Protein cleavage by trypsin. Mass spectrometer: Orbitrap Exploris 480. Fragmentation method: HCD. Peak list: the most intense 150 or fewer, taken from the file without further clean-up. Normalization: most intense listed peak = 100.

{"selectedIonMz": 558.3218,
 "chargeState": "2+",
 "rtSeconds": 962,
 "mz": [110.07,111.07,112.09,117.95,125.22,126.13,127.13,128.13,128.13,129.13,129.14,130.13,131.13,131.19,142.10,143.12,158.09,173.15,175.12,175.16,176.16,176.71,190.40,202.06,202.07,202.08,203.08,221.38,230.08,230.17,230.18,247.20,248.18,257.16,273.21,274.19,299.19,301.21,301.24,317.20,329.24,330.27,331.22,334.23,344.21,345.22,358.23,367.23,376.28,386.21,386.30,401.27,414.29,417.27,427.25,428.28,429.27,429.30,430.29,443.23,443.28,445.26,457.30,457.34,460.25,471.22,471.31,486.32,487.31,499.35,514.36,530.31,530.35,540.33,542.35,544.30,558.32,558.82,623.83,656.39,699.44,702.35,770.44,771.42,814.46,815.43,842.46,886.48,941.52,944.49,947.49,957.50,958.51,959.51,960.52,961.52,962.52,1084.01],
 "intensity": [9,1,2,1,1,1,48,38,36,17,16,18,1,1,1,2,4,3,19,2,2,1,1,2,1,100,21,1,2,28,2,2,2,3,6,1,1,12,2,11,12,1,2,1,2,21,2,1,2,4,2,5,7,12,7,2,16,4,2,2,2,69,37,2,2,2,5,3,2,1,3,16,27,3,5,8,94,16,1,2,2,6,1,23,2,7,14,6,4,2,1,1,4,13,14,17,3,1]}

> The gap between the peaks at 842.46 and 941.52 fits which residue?
The peaks are 99.06 apart, matching valine (V) with residue mass 99.07.

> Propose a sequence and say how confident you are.
[+229.1629]-AIGANDAVR
Probability: 99%
Could also be: none close

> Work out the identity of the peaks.
558.32: precursor^2+; 127.13: tag reporter; 128.13: tag reporter; 128.13: tag reporter; 230.17: cleaved tag; 771.42: b6; 345.22: y3; 175.12: y1; 130.13: tag reporter; 129.13: tag reporter; 129.14: tag reporter; 558.82: precursor^2+ isotope; 842.46: b7; 301.21: b1; 815.43: y8; 414.29: b2; 702.35: y7; 273.21: a1; 471.31: b3; 542.35: b4; 941.52: b8; 158.09: y1-NH3; 514.36: a4; 257.16: y2-NH3; 814.46: a7; 656.39: b5; 443.23: y4-NH3; 460.25: y4; 112.09: imm(R-NH3); 386.30: a2; 274.19: y2; 131.13: tag reporter; 126.13: tag reporter